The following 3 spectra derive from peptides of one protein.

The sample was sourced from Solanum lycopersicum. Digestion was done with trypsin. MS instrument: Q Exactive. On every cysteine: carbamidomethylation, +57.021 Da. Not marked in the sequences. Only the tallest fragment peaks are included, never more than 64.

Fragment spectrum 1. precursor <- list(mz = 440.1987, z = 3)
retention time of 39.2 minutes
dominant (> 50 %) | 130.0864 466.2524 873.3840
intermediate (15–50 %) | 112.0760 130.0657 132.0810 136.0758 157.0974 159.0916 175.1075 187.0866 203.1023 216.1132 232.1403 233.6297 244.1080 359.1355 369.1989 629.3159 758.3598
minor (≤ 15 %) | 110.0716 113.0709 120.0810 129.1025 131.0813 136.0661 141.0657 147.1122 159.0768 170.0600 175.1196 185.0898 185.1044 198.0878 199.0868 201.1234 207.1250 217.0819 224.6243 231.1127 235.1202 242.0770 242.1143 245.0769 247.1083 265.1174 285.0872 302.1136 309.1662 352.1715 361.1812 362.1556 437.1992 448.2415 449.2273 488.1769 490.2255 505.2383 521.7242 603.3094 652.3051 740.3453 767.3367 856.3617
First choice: TTGWDEYPHGR [near certain]
Peak annotations: 110.0716 imm. H | 131.0813 int. TG-CO | 136.0758 imm. Y | 141.0657 int. TG-H2O | 159.0768 int. TG | 159.0916 imm. W | 175.1075 a2 | 175.1196 y1 | 185.0898 b2-H2O | 185.1044 y3++ | 203.1023 b2 | 207.1250 int. PH-CO | 216.1132 int. GW-CO | 217.0819 int. DE-CO | 232.1403 y2 | 233.6297 y4++ | 235.1202 int. PH | 242.1143 b3-H2O | 244.1080 int. GW | 245.0769 int. DE | 302.1136 int. WD | 352.1715 y3-NH3 | 359.1355 int. GWD | 369.1989 y3 | 437.1992 y7++ | 448.2415 y4-H2O | 449.2273 y4-NH3 | 466.2524 y4 | 488.1769 int. GWDE | 521.7242 y8-NH3++ | 629.3159 y5 | 740.3453 y6-H2O | 758.3598 y6 | 856.3617 y7-NH3 | 873.3840 y7

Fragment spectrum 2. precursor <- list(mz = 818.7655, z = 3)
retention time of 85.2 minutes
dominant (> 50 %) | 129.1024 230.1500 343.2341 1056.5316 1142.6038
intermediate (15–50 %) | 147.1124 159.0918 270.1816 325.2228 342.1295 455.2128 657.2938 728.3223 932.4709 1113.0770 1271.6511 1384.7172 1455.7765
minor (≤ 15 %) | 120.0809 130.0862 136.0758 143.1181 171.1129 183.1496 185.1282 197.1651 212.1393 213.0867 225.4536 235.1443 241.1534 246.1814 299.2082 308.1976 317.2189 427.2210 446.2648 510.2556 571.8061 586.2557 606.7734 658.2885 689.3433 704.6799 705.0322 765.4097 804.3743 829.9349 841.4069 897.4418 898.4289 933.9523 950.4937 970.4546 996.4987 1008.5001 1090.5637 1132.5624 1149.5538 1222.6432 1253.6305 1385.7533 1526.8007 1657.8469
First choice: TKIPDEIMAALEPIKDNEEAVK [near certain]
Peak annotations: 129.1024 y1-H2O | 130.0862 y1-NH3 | 143.1181 int. AV-CO | 147.1124 y1 | 171.1129 int. AV | 185.1282 int. AL | 212.1393 b2-H2O | 213.0867 int. PD | 230.1500 b2 | 246.1814 y2 | 299.2082 y3-H2O | 317.2189 y3 | 325.2228 b3-H2O | 342.1295 int. PDE | 343.2341 b3 | 446.2648 y4 | 455.2128 int. IPDE | 571.8061 y10++ | 586.2557 int. PDEIM | 657.2938 int. PDEIMA | 689.3433 y6 | 804.3743 y7 | 932.4709 y8 | 950.4937 y17++ | 996.4987 b18-NH3++ | 1056.5316 y19++ | 1113.0770 y20++ | 1142.6038 y10 | 1253.6305 y11-H2O | 1271.6511 y11 | 1384.7172 y12 | 1455.7765 y13 | 1526.8007 y14 | 1657.8469 y15

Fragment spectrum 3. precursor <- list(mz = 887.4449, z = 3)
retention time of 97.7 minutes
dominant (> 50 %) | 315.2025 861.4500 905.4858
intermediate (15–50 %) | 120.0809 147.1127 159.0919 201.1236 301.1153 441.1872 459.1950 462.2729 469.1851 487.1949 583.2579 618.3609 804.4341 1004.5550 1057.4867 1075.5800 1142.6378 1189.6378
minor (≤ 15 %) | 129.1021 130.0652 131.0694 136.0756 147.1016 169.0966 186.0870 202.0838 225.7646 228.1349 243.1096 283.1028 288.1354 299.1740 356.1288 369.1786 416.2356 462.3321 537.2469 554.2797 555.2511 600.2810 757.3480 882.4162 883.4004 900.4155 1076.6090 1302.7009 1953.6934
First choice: EGNWISNVNQTDINAVTWGVFPAK [near certain]
Peak annotations: 120.0809 imm. F | 129.1021 y1-H2O | 147.1127 y1 | 159.0919 imm. W | 169.0966 int. PA | 186.0870 int. NA | 201.1236 y2-NH3 | 202.0838 int. SN | 228.1349 int. IN | 243.1096 int. NQ | 283.1028 b3-H2O | 288.1354 int. TW | 301.1153 b3 | 315.2025 y3 | 459.1950 a4 | 462.2729 y4 | 469.1851 b4-H2O | 487.1949 b4 | 583.2579 b5-NH3 | 600.2810 b5 | 618.3609 y6 | 804.4341 y7 | 882.4162 b8-H2O | 883.4004 b8-NH3 | 900.4155 b8 | 905.4858 y8 | 1004.5550 y9 | 1075.5800 y10 | 1189.6378 y11 | 1302.7009 y12

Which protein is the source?
Methylenetetrahydrofolate reductase (LOC101255258, A0A3Q7IQV2).

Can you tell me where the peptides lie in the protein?
TKIPDEIMAALEPIKDNEEAVK (239-260), TTGWDEYPHGR (343-353), EGNWISNVNQTDINAVTWGVFPAK (500-523).

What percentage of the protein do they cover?
57 of the 594 residues, or 10%.